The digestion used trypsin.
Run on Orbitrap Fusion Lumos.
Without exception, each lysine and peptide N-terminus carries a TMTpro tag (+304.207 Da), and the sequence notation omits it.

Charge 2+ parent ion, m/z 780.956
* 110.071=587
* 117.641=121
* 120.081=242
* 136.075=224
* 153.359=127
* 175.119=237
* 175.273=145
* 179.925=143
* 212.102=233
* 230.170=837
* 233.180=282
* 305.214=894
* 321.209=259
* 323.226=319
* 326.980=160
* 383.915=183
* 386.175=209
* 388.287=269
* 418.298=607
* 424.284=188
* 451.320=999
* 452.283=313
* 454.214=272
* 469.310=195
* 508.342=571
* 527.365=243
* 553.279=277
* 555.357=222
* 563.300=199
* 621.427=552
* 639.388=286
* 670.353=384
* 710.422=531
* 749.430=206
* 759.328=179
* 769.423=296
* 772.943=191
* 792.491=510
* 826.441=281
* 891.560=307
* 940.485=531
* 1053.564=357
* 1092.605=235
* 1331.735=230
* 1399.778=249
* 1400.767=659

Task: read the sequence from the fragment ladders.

A neutral mass of 1559.897 Da follows from the precursor at m/z 780.956 with charge 2+.

y ladder (C-terminus first), start = water + proton (19.018):
y1 451.320: +432.302 = K(+304.21)
y2 508.342: +57.022 = G
y3 621.427: +113.085 = L/I
y5 792.491: +171.064 = a gap that fits G + N (order open)
y6 891.560: +99.069 = V
MH+ - last y ion: 669.34 = an unread stretch

b series (read from the N-terminus; start 1.007, a proton):
b1 452.283: +451.276 = F with the terminal +304.21
b? 670.353: +218.070 = a gap that fits A + M(+15.99), or M + S (order open)
b? 769.423: +99.070 = V
b? 826.441: +57.018 = G
b? 940.485: +114.044 = N
b? 1053.564: +113.079 = L/I
Beyond the last b ion, up to the whole peptide (MH+, less water): 489.33 = a gap that fits G + K(+304.21) (order open)

These singly charged ions give only part of the sequence: F[218.070 Da]VGNLGK. Leu and Ile weigh the same, so both are written L.

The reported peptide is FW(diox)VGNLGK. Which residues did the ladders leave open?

218.070: W(diox), 218.069 by calculation
Its calculated mass is 1559.896 Da, and the precursor gives 1559.897.

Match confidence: 0.90
Explained peaks: 120.081 F immonium, 305.214 intact tag, 424.284 a1, 451.320 y1, 452.283 b1, 508.342 y2, 621.427 y3, 670.353 b2, 769.423 b3, 792.491 y5, 826.441 b4, 891.560 y6, 940.485 b5, 1053.564 b6, 1092.605 y7-NH3